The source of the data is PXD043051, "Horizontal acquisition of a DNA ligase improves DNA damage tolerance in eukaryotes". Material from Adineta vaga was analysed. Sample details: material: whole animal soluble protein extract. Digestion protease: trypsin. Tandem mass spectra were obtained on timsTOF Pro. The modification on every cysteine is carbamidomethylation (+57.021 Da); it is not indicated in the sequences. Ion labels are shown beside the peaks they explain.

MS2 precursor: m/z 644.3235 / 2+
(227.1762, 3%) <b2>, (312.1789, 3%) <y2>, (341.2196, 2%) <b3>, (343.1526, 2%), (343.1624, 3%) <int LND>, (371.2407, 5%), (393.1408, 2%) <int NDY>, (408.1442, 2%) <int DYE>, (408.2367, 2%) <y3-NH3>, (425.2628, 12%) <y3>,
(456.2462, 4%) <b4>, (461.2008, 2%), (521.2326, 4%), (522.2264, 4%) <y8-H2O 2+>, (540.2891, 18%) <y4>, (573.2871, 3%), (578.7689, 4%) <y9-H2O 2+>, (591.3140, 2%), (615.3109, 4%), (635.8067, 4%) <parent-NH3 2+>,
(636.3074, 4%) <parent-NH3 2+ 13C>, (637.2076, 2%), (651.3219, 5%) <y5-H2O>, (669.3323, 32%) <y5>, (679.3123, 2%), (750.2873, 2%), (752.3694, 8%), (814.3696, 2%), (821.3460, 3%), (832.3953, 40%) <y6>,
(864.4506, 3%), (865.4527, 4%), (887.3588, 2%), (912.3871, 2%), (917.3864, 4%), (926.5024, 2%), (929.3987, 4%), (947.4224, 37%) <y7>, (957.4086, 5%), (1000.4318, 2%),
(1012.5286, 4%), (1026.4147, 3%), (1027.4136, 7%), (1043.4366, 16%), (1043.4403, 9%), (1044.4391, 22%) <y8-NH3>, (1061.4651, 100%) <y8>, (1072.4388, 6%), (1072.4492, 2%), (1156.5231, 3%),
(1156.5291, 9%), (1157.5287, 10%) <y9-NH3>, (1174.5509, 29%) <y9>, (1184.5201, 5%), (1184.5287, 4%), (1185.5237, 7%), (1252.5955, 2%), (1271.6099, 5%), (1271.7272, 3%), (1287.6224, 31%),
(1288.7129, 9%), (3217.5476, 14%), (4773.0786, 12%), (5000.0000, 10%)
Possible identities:
#1 LLNDYEDLHR - near certain
Modifications: none
Mass error: +5.4 ppm
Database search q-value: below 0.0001
Observed mass: 1286.632 Da